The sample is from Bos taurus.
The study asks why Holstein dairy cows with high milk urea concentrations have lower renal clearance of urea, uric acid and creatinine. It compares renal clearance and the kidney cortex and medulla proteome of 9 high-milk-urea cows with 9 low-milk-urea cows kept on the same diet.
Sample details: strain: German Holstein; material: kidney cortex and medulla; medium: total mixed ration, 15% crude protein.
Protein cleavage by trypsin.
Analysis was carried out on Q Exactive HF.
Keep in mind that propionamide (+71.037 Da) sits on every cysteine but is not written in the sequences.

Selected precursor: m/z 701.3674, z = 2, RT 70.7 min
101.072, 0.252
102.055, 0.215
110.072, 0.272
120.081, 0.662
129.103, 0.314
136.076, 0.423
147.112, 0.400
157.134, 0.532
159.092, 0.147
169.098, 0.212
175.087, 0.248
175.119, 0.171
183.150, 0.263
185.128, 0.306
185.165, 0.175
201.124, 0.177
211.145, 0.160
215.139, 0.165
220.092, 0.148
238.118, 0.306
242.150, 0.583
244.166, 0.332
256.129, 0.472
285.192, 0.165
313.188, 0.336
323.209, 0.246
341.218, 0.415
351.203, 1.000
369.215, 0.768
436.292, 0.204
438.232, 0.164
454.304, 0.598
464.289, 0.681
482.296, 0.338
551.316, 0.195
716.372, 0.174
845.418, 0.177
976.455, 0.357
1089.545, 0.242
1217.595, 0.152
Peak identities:
242.150  b3
157.134  a2
147.112  y1
976.455  y9
313.188  b4
244.166  y2
129.103  y1-H2O
185.128  b2
1089.545  y10
845.418  y8
716.372  y7
285.192  a4
1217.595  y12
159.092  Imm-W
Candidate: ALGALMQ(+0.98)AWAGSPK, probability 99%
Precursor mass error: +5.7 ppm
Source protein: D-3-phosphoglycerate dehydrogenase (PHGDH, Q5EAD2)
Protein's organism: Bos taurus
Precursor neutral mass: 1400.720 Da
Order taken from the database: A1-L2, A8-S12